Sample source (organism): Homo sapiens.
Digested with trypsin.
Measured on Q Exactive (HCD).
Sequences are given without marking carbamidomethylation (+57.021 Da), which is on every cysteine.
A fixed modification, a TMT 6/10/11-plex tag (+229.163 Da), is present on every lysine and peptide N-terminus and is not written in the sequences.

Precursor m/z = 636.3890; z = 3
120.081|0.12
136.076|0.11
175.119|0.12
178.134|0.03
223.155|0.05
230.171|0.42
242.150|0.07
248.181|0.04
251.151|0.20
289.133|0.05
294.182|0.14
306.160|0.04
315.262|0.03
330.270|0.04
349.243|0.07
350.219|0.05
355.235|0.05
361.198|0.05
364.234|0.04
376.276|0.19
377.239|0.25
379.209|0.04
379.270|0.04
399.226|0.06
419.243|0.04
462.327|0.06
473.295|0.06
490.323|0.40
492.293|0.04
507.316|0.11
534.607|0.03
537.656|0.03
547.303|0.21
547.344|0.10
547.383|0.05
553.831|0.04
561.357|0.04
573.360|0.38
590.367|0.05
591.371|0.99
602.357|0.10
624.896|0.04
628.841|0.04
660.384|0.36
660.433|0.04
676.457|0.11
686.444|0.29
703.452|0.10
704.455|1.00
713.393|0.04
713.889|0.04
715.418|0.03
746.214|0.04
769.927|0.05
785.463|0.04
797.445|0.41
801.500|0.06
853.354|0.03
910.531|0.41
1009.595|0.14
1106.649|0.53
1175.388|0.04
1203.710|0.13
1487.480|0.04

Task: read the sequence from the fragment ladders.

Precursor at m/z 636.3890 and 3+, hence neutral mass 1906.145 Da.

In the y series, reading runs from the C-terminus and begins at water plus a proton (19.018):
y1 175.119: +156.101 = R
y2 306.160: +131.041 = M
y3 419.243: +113.083 = L/I
y4 547.303: +128.060 = Q
y5 660.384: +113.081 = L/I
y6 797.445: +137.061 = H
y7 910.531: +113.086 = L/I
y8 1009.595: +99.064 = V
y9 1106.649: +97.054 = P
y10 1203.710: +97.061 = P
From the final y ion to the whole peptide (MH+): 703.44 = an unread stretch

b ions, from the N-terminus, starting at a proton (1.007):
b1 377.239: +376.232 = F with the terminal +229.16
b2 490.323: +113.084 = L/I
b3 591.371: +101.048 = T
b4 704.455: +113.084 = L/I
b5 801.500: +97.045 = P

The match is FLTLPPVLHLQLMR (calculated mass 1906.143 Da). Telling L from I takes more than these masses.

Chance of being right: 0.99
Assigned peaks:
- 704.455: b4
- 591.371: b3
- 1106.649: y9
- 230.171: tag ion
- 797.445: y6
- 910.531: y7
- 490.323: b2
- 573.360: b3-H2O
- 660.384: y5
- 686.444: b4-H2O
- 377.239: b1
- 547.303: y4
- 251.151: int LH
- 1009.595: y8
- 294.182: int PPV
- 1203.710: y10
- 120.081: F immonium
- 175.119: y1
- 676.457: a4
- 602.357: y10++
- 242.150: int LQ
- 349.243: a1
- 462.327: a2
- 399.226: y6++
- 801.500: b5
- 355.235: int LQL
- 223.155: int LH-CO
- 289.133: y2-NH3
- 350.219: int VLH
- 379.209: int HLQ
- 492.293: int LHLQ
- 364.234: int LHL
- 553.831: y9++
- 419.243: y3
- 306.160: y2